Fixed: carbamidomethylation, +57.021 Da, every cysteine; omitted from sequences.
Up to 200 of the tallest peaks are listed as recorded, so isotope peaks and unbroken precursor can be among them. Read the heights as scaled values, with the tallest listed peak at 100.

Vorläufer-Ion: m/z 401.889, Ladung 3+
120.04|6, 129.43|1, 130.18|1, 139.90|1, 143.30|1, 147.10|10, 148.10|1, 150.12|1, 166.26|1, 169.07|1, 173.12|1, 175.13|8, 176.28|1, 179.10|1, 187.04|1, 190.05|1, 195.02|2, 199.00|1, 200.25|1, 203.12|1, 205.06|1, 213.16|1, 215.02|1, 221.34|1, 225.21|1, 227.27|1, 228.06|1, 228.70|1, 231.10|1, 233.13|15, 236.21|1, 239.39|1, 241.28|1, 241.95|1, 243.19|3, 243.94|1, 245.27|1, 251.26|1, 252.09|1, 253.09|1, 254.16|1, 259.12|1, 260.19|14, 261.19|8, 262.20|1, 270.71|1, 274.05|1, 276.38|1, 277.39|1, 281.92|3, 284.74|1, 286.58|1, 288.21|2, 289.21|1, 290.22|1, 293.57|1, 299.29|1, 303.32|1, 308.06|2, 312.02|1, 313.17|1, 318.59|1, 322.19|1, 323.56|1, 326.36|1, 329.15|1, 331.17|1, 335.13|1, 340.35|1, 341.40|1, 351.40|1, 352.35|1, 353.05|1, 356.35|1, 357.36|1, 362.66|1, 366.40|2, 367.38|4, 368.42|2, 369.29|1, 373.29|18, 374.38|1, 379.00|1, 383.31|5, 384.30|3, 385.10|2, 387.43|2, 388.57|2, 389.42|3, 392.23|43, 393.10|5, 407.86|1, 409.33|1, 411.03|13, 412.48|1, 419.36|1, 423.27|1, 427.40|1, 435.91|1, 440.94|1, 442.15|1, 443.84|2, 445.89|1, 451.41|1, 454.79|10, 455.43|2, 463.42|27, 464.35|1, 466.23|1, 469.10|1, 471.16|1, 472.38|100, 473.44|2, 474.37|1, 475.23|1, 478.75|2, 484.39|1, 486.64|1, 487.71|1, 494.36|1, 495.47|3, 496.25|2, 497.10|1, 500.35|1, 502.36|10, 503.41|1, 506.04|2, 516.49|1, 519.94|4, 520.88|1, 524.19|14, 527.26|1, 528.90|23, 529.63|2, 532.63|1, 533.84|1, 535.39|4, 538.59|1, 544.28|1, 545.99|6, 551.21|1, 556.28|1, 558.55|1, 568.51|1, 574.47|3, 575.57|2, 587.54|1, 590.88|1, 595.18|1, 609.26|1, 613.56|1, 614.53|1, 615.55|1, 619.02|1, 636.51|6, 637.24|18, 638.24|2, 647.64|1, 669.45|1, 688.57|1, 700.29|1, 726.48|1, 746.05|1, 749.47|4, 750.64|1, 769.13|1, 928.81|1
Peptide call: FLGHLTGFSPK, 99%
Explained intensity: 39% | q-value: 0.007 | Observed mass: 1202.645 Da
Explained peaks:
147.10 → y1
233.13 → a2
243.19 → b2-H2O
443.84 → y8++
455.43 → b4
463.42 → y9-H2O++
472.38 → y9++
528.90 → y10++
535.39 → y5
636.51 → y6
749.47 → y7
750.64 → y7 13C

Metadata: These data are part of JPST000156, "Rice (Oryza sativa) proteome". The sample was taken from Oryza sativa. The sample: material: undifferentiated cultured cells; extract: tryptic digest. Digest: trypsin. Which instrument? LTQ Orbitrap. Fragment m/z values are accurate only to about 0.5.